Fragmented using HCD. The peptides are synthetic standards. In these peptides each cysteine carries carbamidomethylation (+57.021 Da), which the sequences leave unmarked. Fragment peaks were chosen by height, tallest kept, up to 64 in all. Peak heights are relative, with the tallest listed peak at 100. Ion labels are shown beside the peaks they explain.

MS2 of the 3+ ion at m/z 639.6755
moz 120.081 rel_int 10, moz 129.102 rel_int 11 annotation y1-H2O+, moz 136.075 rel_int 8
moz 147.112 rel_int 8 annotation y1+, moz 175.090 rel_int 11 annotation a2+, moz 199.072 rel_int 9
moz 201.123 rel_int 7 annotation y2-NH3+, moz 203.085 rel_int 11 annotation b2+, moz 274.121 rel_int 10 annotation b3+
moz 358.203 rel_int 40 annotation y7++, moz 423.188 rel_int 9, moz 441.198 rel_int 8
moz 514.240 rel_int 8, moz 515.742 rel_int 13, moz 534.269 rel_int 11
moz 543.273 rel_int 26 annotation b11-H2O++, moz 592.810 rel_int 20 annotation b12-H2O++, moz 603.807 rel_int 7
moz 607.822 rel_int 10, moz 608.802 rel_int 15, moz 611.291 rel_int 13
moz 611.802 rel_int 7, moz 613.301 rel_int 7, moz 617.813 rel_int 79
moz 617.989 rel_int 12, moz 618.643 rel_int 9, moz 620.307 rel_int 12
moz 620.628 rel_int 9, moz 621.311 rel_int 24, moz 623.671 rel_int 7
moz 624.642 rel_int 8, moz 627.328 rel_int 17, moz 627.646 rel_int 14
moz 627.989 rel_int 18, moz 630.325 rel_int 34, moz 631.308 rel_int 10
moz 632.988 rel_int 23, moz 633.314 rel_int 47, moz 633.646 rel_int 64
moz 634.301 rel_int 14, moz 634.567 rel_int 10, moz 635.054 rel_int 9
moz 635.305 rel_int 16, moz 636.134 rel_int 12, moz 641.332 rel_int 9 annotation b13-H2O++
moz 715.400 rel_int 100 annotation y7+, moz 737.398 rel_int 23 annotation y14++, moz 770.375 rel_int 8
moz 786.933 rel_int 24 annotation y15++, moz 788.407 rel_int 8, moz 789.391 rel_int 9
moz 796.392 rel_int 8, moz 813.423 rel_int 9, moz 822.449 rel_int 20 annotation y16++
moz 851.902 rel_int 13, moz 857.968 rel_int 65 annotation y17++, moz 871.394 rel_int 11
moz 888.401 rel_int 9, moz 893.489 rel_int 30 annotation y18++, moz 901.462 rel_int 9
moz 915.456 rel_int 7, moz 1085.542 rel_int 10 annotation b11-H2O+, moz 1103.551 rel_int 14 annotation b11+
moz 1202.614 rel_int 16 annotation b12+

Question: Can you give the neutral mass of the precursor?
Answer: Neutral mass: 1916.005 Da; formula: (m/z − 1.00728) × 3.

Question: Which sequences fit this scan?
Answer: MAAAVLRDSTSVPVTAEAK
Confidence: 99%

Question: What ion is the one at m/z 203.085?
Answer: The peak at m/z 203.085 comes from b2+, that is, the first 2 residues (MA), charge 1+.

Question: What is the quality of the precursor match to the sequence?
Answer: That is an error of +0.5 ppm, since the calculated m/z is 639.6752.

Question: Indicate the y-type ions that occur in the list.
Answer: y1, y7, y14, y15, y16, y17 and y18.